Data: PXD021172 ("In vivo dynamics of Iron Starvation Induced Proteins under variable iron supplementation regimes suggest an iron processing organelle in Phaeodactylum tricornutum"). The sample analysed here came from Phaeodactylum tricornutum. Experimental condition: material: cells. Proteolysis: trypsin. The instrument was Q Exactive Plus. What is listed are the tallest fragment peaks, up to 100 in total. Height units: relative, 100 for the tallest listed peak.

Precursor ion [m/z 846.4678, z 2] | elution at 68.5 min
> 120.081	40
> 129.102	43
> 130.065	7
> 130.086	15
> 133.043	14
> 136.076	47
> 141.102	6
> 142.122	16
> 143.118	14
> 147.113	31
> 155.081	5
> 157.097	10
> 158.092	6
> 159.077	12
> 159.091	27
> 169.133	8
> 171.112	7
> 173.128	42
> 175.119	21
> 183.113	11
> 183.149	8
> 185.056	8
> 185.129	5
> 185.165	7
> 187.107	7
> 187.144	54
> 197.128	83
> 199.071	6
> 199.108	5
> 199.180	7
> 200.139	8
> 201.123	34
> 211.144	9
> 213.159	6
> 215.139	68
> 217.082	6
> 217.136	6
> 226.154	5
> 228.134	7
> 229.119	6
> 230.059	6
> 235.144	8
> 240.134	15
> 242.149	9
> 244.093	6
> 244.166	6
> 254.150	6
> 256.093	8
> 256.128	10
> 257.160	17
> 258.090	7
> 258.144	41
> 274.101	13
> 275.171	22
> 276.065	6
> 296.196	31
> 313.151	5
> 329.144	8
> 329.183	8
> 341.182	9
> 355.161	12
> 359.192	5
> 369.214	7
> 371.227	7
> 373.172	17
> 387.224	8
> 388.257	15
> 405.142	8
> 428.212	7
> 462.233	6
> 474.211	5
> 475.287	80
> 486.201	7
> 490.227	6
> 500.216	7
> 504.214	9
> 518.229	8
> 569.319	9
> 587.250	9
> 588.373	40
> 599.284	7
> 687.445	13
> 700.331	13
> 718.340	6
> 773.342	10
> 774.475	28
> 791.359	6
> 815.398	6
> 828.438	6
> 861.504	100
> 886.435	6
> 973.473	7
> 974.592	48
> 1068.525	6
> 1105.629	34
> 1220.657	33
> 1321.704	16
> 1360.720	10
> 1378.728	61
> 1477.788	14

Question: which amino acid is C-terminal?
Lysine, K.

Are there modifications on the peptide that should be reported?
Modifications to report: none.

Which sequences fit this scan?
ITVGTDMISSVISLQK
Confidence in the match: 99%

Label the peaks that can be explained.
129.10 y(1)-H2O, 130.09 y(1)-NH3, 147.11 y(1), 157.10 internal VG, 159.08 internal GT, 173.13 internal TV-CO, 183.11 internal TV-H2O, 185.17 internal VI-CO, 187.11 internal SV, 187.14 a(2), 197.13 b(2)-H2O, 199.07 internal TD-H2O, 201.12 internal TV, 213.16 internal VI, 215.14 b(2), 217.08 internal TD, 242.15 internal LQ, 256.09 internal GTD-H2O, 257.16 y(2)-H2O, 258.14 y(2)-NH3, 274.10 internal GTD, 275.17 y(2), 296.20 b(3)-H2O, 329.18 internal SLQ, 359.19 internal TVGT, 371.23 b(4), 373.17 internal VGTD, 387.22 internal ISSV, 388.26 y(3), 405.14 internal GTDM, 475.29 y(4), 588.37 y(5), 687.45 y(6), 700.33 b(7)-H2O, 718.34 b(7), 774.48 y(7), 861.50 y(8), 974.59 y(9), 1105.63 y(10), 1220.66 y(11), 1321.70 y(12), 1360.72 y(13)-H2O, 1378.73 y(13), 1477.79 y(14)

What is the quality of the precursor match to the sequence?
The calculated m/z is 846.4660, so the error is +2.1 ppm.

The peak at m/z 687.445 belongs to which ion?
m/z 687.445 is assigned as y(6), that is, the last 6 residues (VISLQK), charge 1+.